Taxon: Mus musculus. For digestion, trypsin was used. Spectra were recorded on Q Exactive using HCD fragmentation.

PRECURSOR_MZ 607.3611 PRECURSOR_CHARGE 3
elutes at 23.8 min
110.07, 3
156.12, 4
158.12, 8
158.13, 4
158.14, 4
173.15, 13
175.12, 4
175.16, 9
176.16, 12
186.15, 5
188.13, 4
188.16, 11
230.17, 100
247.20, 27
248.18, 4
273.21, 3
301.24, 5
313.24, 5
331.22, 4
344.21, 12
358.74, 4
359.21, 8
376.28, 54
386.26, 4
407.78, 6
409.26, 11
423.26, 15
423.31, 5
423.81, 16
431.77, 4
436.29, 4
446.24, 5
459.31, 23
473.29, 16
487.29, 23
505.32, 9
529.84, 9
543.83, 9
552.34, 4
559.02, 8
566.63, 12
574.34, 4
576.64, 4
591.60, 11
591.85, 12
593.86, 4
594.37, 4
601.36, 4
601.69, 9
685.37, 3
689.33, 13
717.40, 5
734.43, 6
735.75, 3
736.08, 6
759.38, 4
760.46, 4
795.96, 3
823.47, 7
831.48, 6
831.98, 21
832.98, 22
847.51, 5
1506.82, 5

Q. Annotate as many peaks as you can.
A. 376.28 y(1)+; 505.32 y(2)+; 734.43 y(4)+; 847.51 y(5)+; 359.21 b(1)+; 358.74 b(2)++; 423.26 b(3)++; 487.29 b(4)++; 543.83 b(5)++; 717.40 y(4)-NH3+; 331.22 a(1)+; 601.36 prec-H2O+++; 601.69 prec-NH3+++; 230.17 tag ion

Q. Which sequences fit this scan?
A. [+229.1629]-EK[+229.1629]EQLQTEK[+229.1629]
Match confidence: 0.99

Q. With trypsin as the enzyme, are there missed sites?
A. The number of missed sites is 1: after K2.

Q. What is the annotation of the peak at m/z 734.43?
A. The peak at m/z 734.43 is y(4)+: the last 4 residues (QTEK), charge 1+.

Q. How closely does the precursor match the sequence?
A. -2.5 ppm, based on a calculated m/z of 607.3626.

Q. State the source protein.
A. Calcium-binding and coiled-coil domain-containing protein 1 (Calcoco1, Q8CGU1), residues 485 to 493.